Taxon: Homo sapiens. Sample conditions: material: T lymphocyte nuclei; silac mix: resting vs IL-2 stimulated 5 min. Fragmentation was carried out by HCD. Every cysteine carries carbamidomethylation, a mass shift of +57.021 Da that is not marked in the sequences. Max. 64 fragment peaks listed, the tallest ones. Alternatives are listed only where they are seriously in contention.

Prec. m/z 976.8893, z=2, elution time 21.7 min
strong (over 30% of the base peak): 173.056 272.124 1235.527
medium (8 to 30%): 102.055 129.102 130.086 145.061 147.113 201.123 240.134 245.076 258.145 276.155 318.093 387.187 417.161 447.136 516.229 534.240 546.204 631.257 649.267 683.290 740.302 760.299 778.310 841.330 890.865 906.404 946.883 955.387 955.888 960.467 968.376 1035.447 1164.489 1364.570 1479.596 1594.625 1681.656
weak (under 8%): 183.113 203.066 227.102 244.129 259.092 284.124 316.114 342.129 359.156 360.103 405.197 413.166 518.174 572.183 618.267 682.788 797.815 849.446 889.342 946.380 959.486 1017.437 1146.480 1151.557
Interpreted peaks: 534.240 [y4] | 649.267 [y5] | 778.310 [y6] | 906.404 [y7] | 1035.447 [y8] | 1164.489 [y9] | 1235.527 [y10] | 618.267 [y10^2] | 1364.570 [y11] | 682.788 [y11^2] | 1479.596 [y12] | 740.302 [y12^2] | 1594.625 [y13] | 797.815 [y13^2] | 1681.656 [y14] | 841.330 [y14^2] | 890.865 [y15^2] | 173.056 [b1] | 272.124 [b2] | 359.156 [b3] | 259.092 [y2-H2O] | 516.229 [y4-H2O] | 631.257 [y5-H2O] | 760.299 [y6-H2O] | 1017.437 [y8-H2O] | 1146.480 [y9-H2O] | 145.061 [a1] | 244.129 [a2] | 968.376 [prec-NH3^2] | 203.066 [internal SD] | 240.134 [internal EK-H2O] | 245.076 [internal DE] | 258.145 [internal EK] | 316.114 [internal DEA] | 318.093 [internal SDD] | 360.103 [internal DDE] | 387.187 [internal EEK] | 417.161 [internal VSDD] | 447.136 [internal SDDE] | 102.055 [immonium E]
First choice: [Carbamyl]-EVSDDEAEEKEDKEEE, probability 95%
Modified residues: carbamylation on the N-terminus | Molecular formula: C76H117N19O41 | Precursor error: -0.7 ppm | Explained intensity: 72% | Bond coverage: 12 of 15 | Source protein: Heat shock protein HSP 90-alpha (HSP90AA1, P07900) | Taxon: Homo sapiens